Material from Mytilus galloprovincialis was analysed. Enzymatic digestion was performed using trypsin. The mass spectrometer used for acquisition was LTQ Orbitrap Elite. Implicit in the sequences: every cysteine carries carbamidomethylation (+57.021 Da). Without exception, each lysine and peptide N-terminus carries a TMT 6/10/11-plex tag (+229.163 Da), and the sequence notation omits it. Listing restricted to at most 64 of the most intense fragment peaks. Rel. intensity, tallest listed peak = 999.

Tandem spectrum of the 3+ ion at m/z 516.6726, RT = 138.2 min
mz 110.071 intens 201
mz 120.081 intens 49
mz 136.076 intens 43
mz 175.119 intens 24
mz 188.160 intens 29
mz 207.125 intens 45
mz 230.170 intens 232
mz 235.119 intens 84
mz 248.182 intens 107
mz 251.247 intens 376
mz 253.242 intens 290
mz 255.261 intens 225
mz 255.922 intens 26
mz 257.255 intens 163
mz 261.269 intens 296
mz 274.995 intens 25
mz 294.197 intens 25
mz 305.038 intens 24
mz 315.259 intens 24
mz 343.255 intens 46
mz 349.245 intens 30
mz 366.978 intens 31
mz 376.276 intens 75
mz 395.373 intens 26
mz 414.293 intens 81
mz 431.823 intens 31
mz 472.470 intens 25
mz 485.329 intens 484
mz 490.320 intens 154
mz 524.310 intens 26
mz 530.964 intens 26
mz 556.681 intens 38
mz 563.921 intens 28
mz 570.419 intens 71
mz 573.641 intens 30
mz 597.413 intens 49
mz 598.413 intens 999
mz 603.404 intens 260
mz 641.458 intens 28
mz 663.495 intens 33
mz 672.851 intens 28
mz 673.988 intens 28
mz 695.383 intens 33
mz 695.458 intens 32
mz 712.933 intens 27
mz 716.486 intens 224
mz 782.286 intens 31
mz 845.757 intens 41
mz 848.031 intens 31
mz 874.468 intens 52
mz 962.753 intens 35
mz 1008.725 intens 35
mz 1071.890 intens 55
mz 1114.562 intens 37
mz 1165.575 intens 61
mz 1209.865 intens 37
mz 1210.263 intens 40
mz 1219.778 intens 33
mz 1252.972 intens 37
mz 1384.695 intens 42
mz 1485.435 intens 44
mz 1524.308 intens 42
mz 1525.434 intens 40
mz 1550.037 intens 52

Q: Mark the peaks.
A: y1 = 376.28, y2 = 490.32, y3 = 603.40, y4 = 716.49, b1 = 343.26, b2 = 414.29, b3 = 485.33, b4 = 598.41, a1 = 315.26, a4 = 570.42, internal PH-CO = 207.13, internal PH = 235.12, imm. H = 110.07, whole tag = 230.17

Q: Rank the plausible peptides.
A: LAALPHLLNK (near certain)

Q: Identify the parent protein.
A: Uncharacterized protein (MGAL_10B088631, A0A8B6DYA7), residues 85 to 94; it is shared, with other genes numbering 1.

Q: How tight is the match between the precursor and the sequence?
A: m/z (calc) = 516.6728; error = -0.3 ppm.

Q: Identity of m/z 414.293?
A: m/z 414.293 is labelled b2, which refers to the first 2 residues (LA), charge 1+.

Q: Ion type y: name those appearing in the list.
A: y1, y2, y3 and y4.